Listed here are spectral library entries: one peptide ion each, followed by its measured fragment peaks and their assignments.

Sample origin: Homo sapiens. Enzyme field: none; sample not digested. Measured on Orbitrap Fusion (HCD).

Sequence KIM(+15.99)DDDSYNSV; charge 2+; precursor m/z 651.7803
* 1185.474[14] b10
* 1167.466[7] b10-H2O
* 1098.440[78] b9
* 1081.411[7] b9-NH3
* 1034.441[9] b9-CH4SO
* 984.398[66] b8
* 966.389[12] b8-H2O
* 956.400[6] a8
* 938.403[5]
* 920.397[9] b8-CH4SO
* 914.338[4] y8
* 902.394[6]
* 892.409[5]
* 821.334[42] b7
* 803.325[17] b7-H2O
* 793.340[5] a7
* 757.338[6] b7-CH4SO
* 739.334[5]
* 734.303[20] b6
* 716.293[5] b6-H2O
* 673.353[5]
* 643.270[100] p-NH3²⁺
* 642.775[83] p-H2O²⁺
* 634.759[5]
* 634.266[19]
* 633.769[16]
* 620.270[11]
* 619.276[12] b5
* 593.240[98] b10²⁺
* 584.236[19] b10-H2O²⁺
* 580.157[9]
* 570.731[10]
* 549.724[20] b9²⁺
* 504.249[8] b4
* 493.123[7] internal-M(+15.99)DDD
* 465.199[4] y4-NH3
* 430.090[10]
* 429.090[7]
* 389.222[13] b3
* 359.028[12]
* 355.069[18]
* 325.222[5] b3-CH4SO
* 319.162[12] y3
* 302.134[13] y3-NH3
* 301.150[11] y3-H2O
* 284.125[5]
* 278.113[9] internal-YN
* 256.129[13]
* 242.186[5] b2
* 223.108[5]
* 214.191[6] a2
* 205.118[65] y2
* 205.108[5]
* 202.082[16] internal-NS
* 187.108[9] y2-H2O
* 184.072[6] internal-NS-H2O
* 173.488[5]
* 173.479[15]
* 159.112[16]
* 157.060[8]
* 156.077[5]
* 136.075[72] imm Y
* 129.102[22]
* 118.086[18] y1
Certainty: 0.99